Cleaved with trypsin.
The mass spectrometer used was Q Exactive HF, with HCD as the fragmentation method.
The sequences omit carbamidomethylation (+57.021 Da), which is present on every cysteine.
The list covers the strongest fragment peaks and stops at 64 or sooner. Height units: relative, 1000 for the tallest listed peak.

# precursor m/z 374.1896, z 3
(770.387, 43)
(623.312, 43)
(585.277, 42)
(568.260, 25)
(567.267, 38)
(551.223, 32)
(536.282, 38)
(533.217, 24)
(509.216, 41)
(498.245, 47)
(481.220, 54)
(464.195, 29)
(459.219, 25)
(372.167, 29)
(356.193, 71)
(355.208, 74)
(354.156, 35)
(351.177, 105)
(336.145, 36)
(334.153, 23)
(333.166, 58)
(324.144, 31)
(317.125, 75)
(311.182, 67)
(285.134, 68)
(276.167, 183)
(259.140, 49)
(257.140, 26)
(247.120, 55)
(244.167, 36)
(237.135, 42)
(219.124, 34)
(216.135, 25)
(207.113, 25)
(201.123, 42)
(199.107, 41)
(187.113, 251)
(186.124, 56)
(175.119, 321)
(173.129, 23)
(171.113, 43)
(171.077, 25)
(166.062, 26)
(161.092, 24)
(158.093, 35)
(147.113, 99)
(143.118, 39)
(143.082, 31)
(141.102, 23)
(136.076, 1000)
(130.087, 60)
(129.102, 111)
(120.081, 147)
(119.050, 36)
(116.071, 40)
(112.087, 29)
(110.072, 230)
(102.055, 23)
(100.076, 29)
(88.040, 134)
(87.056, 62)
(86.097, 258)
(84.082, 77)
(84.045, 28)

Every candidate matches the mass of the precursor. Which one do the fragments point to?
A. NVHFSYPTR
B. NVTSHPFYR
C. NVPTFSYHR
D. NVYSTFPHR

Option A.

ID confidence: 99%
Explained peaks: 136.076: imm. Y; 175.119: y1; 187.113: y3++; 110.072: imm. H; 276.167: y2; 120.081: imm. F; 351.177: b3; 355.208: y3-H2O; 356.193: y3-NH3; 285.134: HF internal; 87.056: a1; 333.166: b3-H2O; 186.124: a2; 481.220: b4-NH3; 259.140: y2-NH3; 498.245: b4; 171.113: PT-CO internal; 770.387: y6; 623.312: y5; 585.277: b5; 237.135: VH internal; 199.107: PT internal; 567.267: b5-H2O; 536.282: y4; 354.156: HFS-H2O internal; 158.093: y1-NH3; 112.087: imm. R-NH3; 372.167: HFS internal; 257.140: HF-CO internal; 334.153: b3-NH3